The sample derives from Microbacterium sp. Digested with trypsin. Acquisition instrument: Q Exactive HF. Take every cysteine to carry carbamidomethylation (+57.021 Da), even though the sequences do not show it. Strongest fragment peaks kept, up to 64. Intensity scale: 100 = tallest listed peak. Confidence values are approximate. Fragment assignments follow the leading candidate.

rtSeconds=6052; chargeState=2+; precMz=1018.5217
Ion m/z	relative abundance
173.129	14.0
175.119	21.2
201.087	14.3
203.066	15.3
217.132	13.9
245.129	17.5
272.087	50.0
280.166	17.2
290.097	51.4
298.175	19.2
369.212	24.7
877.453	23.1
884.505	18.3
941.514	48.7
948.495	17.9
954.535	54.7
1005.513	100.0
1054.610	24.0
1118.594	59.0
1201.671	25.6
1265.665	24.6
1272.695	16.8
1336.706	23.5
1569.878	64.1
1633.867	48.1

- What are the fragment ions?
  175.119 (y1), 203.066 (b2), 272.087 (b3-H2O), 280.166 (SLP-H2O internal), 290.097 (b3), 298.175 (SLP internal), 369.212 (PSLA internal), 877.453 (y9), 941.514 (y11-CH4SO), 948.495 (y10), 1005.513 (y11), 1118.594 (y12), 1201.671 (y13-CH4SO), 1265.665 (y13), 1272.695 (y14-CH4SO), 1336.706 (y14), 1569.878 (y17-CH4SO), 1633.867 (y17)

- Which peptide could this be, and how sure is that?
  SDSLPSLAFLGAGSM[+15.9949]GGAILR
Estimated confidence: 0.90

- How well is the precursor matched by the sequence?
  Compared with the calculated m/z (1018.5277), the error amounts to -5.9 ppm.

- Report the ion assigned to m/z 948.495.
  m/z 948.495: y10, the last 10 residues (AGSMGGAILR), charge 1+.

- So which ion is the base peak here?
  The ion at m/z 1005.513 is y11, corresponding to the last 11 residues (GAGSMGGAILR), charge 1+.